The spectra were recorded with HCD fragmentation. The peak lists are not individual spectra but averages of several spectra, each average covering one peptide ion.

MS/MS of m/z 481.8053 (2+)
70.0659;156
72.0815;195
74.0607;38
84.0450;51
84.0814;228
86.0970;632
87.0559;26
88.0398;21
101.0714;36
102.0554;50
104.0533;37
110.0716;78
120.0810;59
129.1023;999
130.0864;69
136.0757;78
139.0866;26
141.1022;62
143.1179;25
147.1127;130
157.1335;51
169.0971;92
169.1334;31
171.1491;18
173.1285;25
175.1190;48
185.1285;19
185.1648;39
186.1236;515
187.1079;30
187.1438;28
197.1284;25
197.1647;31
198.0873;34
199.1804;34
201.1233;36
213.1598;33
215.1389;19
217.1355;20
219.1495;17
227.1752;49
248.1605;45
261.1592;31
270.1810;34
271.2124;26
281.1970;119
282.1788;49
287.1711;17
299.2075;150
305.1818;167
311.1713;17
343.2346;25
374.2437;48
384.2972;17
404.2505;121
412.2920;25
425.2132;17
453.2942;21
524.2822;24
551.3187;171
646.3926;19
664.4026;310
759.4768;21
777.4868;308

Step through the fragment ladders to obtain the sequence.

The precursor m/z of 481.8053 at charge 2+ translates to a neutral mass of 961.596 Da.

y series from the C-terminal end, starting value H2O + H+ (19.018):
y1 147.1127: +128.0949 = K
y2 248.1605: +101.0478 = T
y3 305.1818: +57.0213 = G
y4 404.2505: +99.0687 = V
y5 551.3187: +147.0682 = F
y6 664.4026: +113.0839 = L/I
y7 777.4868: +113.0842 = L/I
Whole peptide (MH+) minus the last y ion: 185.12 = a gap that may be G + K (this step gives no order)

b series | from N-terminus | start H+ (1.007):
b2 186.1236: +185.1163 = a gap that may be G + K (this step gives no order)
b3 299.2075: +113.0839 = L/I
b4 412.2920: +113.0845 = L/I

That gives [185.1163 Da]LLFVGTK; these steps do not settle the rest. L stands for leucine or isoleucine, which have the same mass.

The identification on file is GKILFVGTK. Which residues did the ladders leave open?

The gap of 185.1163 is GK, calculated 185.116.
The whole peptide comes to 961.596 Da, against 961.596 measured.

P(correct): 99%
Peaks accounted for: y1 +K 147.1127; y2 +T 248.1605; y3 +G 305.1818; y4 +V 404.2505; y5 +F 551.3187; y6 +L 664.4026; y7 +I 777.4868; y8^2 +K 453.2942; b2 +GK 186.1236; b3 +I 299.2075; b4 +L 412.2920; y1-H2O 129.1023; y1-NH3 130.0864; y3-H2O 287.1711; y6-H2O 646.3926; y7-H2O 759.4768; b2-NH3 169.0971; b3-H2O 281.1970; b3-NH3 282.1788; a3 271.2124; a4 384.2972; internal IL-CO 199.1804; internal IL 227.1752; internal LF 261.1592; internal ILF 374.2437; Imm-V 72.0815; Imm-T 74.0607; Imm-K-NH3 84.0814; Imm-L/I 86.0970; Imm-F 120.0810